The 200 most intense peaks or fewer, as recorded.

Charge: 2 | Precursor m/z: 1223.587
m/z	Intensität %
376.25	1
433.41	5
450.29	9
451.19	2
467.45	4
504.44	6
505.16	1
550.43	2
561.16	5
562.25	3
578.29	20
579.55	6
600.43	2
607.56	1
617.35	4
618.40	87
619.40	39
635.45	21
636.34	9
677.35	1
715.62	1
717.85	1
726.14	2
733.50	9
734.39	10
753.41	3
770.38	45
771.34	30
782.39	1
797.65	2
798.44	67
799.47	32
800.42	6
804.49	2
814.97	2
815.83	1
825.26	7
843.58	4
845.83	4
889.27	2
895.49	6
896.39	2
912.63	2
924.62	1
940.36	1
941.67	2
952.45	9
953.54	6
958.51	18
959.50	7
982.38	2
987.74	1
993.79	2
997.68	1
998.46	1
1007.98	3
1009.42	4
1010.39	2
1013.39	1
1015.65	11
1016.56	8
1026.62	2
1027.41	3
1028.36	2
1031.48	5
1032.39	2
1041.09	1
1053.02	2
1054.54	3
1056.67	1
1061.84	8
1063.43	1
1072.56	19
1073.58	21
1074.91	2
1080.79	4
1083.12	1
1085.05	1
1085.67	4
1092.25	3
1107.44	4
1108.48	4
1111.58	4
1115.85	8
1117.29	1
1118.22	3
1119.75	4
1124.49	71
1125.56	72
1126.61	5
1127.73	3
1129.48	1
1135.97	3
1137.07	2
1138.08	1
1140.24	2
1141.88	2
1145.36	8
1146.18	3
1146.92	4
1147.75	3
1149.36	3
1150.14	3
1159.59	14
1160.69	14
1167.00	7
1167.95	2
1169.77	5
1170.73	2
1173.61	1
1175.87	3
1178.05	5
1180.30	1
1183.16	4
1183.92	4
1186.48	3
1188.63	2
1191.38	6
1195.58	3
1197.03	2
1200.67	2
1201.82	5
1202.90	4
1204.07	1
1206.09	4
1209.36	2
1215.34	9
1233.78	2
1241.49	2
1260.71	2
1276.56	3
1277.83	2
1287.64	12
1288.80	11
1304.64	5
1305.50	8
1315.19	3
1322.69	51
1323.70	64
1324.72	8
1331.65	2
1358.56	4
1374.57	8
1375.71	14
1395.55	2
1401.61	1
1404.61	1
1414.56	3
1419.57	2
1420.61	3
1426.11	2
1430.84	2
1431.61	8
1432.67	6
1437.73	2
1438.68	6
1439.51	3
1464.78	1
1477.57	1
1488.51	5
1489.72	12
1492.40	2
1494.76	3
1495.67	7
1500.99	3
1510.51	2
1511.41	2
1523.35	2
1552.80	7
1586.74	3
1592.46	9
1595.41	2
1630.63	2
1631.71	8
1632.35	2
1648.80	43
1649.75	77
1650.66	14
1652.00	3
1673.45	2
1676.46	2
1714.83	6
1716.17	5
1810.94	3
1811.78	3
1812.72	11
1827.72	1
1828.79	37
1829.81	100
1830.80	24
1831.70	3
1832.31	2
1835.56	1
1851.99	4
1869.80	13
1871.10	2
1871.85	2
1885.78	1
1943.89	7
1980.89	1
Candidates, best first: {"(+229.16)-GYQGYPGGDYSGGPQDGGAGK(+229.16)": 0.99}
Mods: a TMT 6/10/11-plex tag on the N-terminus and a TMT 6/10/11-plex tag on K21
Matched intensity: 45%
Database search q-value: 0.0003
Source protein: AT-rich interactive domain-containing protein 1A (ARID1A, O14497)
Position in protein: 307-327
Taxon: Homo sapiens
Precursor neutral mass: 2445.159 Da
Order not shown by the fragments: G1-Y2, P14-Q15, G20-K21
Marked peaks:
433.41	y2
504.44	y3
618.40	y5
733.50	y6
958.51	y8
1015.65	y9
1072.56	y10
1159.59	y11
1322.69	y12
1494.76	y14
1648.80	y16
450.29	b2
578.29	b3
635.45	b4
798.44	b5
895.49	b6
952.45	b7
1009.42	b8
1124.49	b9
1287.64	b10
1374.57	b11
1431.61	b12
1828.79	b16
600.43	y5-H2O
1054.54	y10-H2O
1304.64	y12-H2O
1420.61	y13-NH3
1631.71	y16-NH3
617.35	b4-H2O
1107.44	b9-NH3
1414.56	b12-NH3
770.38	a5
1215.34	prec-NH3 2+
451.19	b2 13C
619.40	y5 13C
636.34	b4 13C
799.47	b5 13C
896.39	b6 13C
953.54	b7 13C
959.50	y8 13C
1010.39	b8 13C
1016.56	y9 13C
1288.80	b10 13C
1432.67	b12 13C

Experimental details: Biological source: Homo sapiens. Experimental condition: fraction: 18. The proteins had been digested by trypsin. Which instrument and fragmentation? Orbitrap Fusion Lumos and CID. Fragments were measured at unit resolution, so match them within 0.5 m/z.